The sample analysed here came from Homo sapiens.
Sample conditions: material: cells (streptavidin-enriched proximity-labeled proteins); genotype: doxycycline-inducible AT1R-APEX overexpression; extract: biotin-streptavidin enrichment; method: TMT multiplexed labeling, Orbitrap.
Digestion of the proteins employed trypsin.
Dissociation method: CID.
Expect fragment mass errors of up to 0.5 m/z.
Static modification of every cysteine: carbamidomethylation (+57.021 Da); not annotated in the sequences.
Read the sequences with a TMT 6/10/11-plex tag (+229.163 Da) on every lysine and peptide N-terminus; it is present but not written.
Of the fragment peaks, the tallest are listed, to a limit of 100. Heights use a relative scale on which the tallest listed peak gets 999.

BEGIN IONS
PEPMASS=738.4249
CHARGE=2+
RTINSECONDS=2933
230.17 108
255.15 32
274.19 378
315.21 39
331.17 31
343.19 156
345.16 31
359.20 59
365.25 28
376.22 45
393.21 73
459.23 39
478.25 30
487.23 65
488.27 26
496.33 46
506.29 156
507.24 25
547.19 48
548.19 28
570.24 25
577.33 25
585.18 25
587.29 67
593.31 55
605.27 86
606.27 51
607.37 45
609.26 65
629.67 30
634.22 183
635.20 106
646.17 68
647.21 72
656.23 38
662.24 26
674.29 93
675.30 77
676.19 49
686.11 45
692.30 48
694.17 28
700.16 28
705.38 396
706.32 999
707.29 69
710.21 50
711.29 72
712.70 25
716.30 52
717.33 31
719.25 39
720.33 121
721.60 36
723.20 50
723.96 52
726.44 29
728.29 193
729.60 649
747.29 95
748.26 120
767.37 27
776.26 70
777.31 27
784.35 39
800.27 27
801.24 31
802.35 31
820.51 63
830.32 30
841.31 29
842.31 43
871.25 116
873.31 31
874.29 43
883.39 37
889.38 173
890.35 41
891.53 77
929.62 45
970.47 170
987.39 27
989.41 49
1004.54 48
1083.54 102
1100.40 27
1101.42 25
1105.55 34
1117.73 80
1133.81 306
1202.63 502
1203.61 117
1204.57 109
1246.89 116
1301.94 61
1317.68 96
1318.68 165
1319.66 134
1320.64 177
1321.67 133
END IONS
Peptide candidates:
  YLSVQALEAPR	0.99
Theoretical neutral mass: 1474.8347 Da | Precursor mass error: +0.4 ppm | Bond coverage: 8 of 10 | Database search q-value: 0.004 | Organism: Homo sapiens | Observed mass: 1474.835 Da
Labelled peaks:
y(3) 343.19
y(7) 784.35
y(8) 883.39
y(9) 970.47
y(10) 1083.54
b(1) 393.21
b(2) 506.29
b(3) 593.31
b(4) 692.30
b(5) 820.51
b(6) 891.53
b(7) 1004.54
y(2)-NH3 255.15
y(7)-NH3 767.37
b(4)-H2O 674.29
a(1) 365.25
a(2) 478.25
prec-H2O++ 729.60
b(2) M+1 507.24